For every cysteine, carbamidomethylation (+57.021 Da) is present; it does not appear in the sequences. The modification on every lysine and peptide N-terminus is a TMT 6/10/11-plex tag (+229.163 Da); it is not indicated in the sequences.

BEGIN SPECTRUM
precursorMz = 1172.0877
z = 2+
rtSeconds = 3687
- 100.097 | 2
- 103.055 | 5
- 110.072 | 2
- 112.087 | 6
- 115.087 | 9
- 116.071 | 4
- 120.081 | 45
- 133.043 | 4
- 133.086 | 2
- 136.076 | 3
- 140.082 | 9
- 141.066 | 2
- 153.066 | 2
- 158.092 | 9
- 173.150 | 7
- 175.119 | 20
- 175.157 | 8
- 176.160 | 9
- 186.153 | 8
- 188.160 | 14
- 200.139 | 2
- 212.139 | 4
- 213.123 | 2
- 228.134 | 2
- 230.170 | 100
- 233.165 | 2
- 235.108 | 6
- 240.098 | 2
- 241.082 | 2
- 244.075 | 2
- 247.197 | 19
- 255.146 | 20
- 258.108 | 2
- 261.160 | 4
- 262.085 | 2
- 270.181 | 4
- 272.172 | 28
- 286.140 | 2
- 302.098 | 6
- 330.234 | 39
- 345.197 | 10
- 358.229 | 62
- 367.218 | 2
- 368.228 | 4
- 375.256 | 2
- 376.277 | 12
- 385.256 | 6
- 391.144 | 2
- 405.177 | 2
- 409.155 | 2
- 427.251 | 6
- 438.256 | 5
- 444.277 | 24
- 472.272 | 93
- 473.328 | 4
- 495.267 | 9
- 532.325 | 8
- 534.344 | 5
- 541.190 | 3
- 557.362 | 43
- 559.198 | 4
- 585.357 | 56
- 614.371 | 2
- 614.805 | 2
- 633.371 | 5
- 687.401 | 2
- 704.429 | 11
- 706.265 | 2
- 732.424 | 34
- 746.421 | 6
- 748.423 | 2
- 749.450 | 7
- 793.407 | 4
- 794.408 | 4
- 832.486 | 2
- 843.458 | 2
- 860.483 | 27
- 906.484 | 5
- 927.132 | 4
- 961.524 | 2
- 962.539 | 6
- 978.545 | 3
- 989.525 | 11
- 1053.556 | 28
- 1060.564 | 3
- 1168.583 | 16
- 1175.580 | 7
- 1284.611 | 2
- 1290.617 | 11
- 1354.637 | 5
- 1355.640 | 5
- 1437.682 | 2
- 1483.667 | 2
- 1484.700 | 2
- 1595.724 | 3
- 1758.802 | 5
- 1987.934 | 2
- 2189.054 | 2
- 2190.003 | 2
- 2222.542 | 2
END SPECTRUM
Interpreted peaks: y1 +R 175.119, y2 +P 272.172, y3 +L 385.256, y4 +F 532.325, y5 +T 633.371, y6 +C 793.407, y7 +L 906.484, y8 +F 1053.556, y9 +D 1168.583, y11 +AD 1354.637, y14 +FQE 1758.802, b1 +Q 358.229, b2 +N 472.272, b3 +L 585.357, b4 +F 732.424, b5 +Q 860.483, b6 +E 989.525, b7 +A 1060.564, b8 +D 1175.580, b9 +D 1290.617, b10 +F 1437.682, y1-NH3 158.092, y2-NH3 255.146, y3-NH3 368.228, b5-NH3 843.458, a1 330.234, a2 444.277, a3 557.362, a4 704.429, a5 832.486, a6 961.524, internal-NL-CO 200.139, internal-NL 228.134, internal-LF-CO 233.165, internal-QE-H2O 240.098, internal-CT-H2O 244.075, internal-QE 258.108, internal-LF 261.160, internal-CT 262.085, internal-ADD 302.098, internal-CTF-H2O 391.144, internal-FQE 405.177, internal-CTF 409.155, Imm-R-NH3 112.087, Imm-F 120.081, Imm-C(cam) 133.043, whole tag 230.170, y11 isotope 1355.640
Proposed peptide: QNLFQEADDFLCTFLPR - 99%
Modifications: only the fixed ones
Chemical formula: C103[13C]4H160N25[15N]O31S
Theoretical neutral mass: 2342.1568 Da
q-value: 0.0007
Source protein: Proteasome activator complex subunit 2 (Psme2, P97372)
Observed mass: 2342.161 Da
Order not shown by the fragments: none

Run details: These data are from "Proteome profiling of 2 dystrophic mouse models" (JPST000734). This sample is of Mus musculus origin. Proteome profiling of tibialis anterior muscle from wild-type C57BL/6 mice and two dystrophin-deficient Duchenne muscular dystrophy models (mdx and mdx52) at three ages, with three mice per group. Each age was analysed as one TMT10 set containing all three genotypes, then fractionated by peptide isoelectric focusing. The sample: strain: C57BL/6 background; material: tibialis anterior muscle; health: mixed: healthy and Duchenne muscular dystrophy models; multiplexed genotypes: wild type, mdx, mdx52 (3 mice each); fraction: IEF fraction 21. The proteins had been digested by trypsin. Instrument: Q Exactive (fragmentation by HCD).